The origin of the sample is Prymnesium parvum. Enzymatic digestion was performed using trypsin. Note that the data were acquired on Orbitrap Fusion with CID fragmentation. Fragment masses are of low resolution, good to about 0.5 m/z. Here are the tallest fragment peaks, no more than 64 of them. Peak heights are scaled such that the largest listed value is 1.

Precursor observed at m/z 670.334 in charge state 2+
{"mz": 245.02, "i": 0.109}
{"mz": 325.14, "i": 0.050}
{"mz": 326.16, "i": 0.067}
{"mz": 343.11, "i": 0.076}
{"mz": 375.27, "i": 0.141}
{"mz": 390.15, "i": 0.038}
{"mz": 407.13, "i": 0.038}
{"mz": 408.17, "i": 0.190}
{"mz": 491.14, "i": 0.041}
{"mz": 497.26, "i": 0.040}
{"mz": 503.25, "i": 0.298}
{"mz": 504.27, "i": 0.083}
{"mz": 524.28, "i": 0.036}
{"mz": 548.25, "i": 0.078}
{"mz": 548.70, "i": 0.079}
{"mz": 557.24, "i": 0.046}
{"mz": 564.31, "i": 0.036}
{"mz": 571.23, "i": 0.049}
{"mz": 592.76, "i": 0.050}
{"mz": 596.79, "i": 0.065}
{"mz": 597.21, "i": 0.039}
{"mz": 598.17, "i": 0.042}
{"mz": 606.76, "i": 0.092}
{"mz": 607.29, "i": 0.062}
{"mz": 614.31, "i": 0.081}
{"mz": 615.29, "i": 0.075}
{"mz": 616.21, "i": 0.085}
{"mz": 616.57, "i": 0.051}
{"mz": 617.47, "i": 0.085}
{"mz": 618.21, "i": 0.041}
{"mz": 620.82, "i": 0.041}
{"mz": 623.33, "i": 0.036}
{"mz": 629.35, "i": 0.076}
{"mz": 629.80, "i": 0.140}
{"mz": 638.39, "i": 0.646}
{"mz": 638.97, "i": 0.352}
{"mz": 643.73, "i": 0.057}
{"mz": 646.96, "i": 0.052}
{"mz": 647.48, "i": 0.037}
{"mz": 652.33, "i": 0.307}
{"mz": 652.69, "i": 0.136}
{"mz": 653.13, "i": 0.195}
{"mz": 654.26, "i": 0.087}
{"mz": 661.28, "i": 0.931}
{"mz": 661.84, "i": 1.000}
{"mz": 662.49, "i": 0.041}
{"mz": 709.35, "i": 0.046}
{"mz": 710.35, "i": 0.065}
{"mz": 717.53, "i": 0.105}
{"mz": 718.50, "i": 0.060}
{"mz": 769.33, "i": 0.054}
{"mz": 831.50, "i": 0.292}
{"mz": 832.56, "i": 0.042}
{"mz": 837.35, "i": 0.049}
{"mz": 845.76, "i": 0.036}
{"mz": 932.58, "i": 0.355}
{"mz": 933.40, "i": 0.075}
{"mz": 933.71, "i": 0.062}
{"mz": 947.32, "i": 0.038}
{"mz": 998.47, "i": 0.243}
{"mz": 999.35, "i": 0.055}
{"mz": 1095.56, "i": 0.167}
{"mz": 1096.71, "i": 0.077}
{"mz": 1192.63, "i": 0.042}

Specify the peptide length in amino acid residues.
A total of 11 residues.

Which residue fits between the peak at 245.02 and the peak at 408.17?
The spacing of 163.15 matches tyrosine (Y), whose residue mass is 163.06.

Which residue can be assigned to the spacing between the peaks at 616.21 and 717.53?
Observed 101.32, residue mass 101.05, matched to threonine (T).

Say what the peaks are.
375.27 y3, 503.25 y4, 616.21 y5, 717.53 y6, 831.50 y7, 932.58 y8, 1095.56 y9, 1192.63 y10, 596.79 y10 2+, 245.02 b2, 408.17 b3, 623.33 b5, 837.35 b7, 390.15 b3-H2O, 491.14 b4-H2O, 661.28 precursor-H2O 2+, 504.27 y4 isotope, 718.50 y6 isotope, 832.56 y7 isotope, 933.40 y8 isotope, 1096.71 y9 isotope

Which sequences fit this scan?
1. M[Oxidation]PYTNTLQTVR (prob. 99%)

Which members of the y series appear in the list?
y3, y4, y5, y6, y7, y8, y9 and y10.

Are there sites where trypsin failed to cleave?
No site was missed.

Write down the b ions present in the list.
b2, b3, b5 and b7.